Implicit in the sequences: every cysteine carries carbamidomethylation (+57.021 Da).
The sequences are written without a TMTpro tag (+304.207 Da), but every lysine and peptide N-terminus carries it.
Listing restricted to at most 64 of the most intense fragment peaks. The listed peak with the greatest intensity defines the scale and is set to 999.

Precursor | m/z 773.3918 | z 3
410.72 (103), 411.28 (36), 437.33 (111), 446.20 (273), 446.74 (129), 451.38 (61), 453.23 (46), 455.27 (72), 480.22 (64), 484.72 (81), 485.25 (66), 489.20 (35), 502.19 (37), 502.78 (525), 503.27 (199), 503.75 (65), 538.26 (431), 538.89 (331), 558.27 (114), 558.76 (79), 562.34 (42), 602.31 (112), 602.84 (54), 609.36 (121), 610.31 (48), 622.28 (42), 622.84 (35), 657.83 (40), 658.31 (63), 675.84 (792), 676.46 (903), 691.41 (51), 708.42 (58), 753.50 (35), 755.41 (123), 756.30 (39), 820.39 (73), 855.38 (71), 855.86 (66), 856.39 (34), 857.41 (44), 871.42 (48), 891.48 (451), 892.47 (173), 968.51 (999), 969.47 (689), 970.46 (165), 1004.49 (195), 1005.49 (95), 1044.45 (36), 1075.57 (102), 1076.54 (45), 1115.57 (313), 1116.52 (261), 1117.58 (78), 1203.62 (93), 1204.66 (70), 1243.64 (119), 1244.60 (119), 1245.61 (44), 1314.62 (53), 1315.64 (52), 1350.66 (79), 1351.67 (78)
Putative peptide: EQEEAIAQFPYVEFTGR
Posterior probability: 0.99
Mods: only the fixed ones; Error: -0.7 ppm; Bonds covered: 11 of 16; Source protein: Transmembrane protein 106C (TMEM106C, Q9BVX2); Species: Homo sapiens; Precursor neutral mass: 2317.154 Da
Marked peaks:
y8: 968.51
b9++: 675.84
y8 isotope: 969.47
b6++: 502.78
b5: 891.48
b7++: 538.26
y9: 1115.57
b5++: 446.20
y9 isotope: 1116.52
b6: 1004.49
b5 isotope: 892.47
y5: 609.36
y10: 1243.64
y9++: 558.27
b8++: 602.31
b4++: 410.72
b7: 1075.57
b6 isotope: 1005.49
b8: 1203.62
y8++: 484.72
b9: 1350.66
b9 isotope: 1351.67
b4: 820.39
b12++: 855.38
b8 isotope: 1204.66
y4: 480.22
y6: 708.42
y11: 1314.62
y11 isotope: 1315.64
y7: 871.42
y5 isotope: 610.31
b7 isotope: 1076.54
b2: 562.34
y10++: 622.28
y11++: 657.83

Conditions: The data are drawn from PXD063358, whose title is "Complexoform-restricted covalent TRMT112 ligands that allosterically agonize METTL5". The sample was sourced from Homo sapiens. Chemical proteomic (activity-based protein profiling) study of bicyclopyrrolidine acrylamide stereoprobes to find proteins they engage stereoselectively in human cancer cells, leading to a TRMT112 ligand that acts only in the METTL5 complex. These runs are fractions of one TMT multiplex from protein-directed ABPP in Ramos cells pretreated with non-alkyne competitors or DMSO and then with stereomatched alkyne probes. Digestion protease: trypsin. For these spectra the fragmentation method was CID. Low-resolution MS/MS; allow 0.5 m/z on fragment masses.